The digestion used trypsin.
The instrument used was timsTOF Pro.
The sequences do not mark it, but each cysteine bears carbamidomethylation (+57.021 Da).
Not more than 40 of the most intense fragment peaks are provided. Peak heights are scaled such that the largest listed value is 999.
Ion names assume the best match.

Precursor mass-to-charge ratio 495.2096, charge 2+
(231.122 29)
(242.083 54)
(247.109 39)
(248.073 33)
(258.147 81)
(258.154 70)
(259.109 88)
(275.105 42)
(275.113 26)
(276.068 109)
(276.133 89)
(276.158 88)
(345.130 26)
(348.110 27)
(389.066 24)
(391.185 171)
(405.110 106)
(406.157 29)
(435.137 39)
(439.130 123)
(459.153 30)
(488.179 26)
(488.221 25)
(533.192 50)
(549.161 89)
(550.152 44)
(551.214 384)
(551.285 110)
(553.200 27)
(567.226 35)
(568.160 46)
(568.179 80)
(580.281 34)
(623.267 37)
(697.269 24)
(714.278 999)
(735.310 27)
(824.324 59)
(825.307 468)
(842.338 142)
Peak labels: 248.07 CD-CO internal, 258.15 y2-H2O+, 259.11 b2-NH3+, 276.07 CD internal, 276.13 b2+, 276.16 y2+, 391.19 y3+, 405.11 CDE internal, 439.13 YCD internal, 551.21 y4+, 714.28 y5+, 824.32 y6-H2O+, 825.31 y6-NH3+, 842.34 y6+
Best match: FQYCDEK [99%]
Modified residues: only the fixed ones; Monoisotopic mass: 988.3960 Da; Share of listed intensity explained: 73%; From protein: S15 sporozoite-expressed protein (PBANKA_1422900, A0A509AUC3); Protein's organism: Plasmodium berghei; Measured neutral mass: 988.405 Da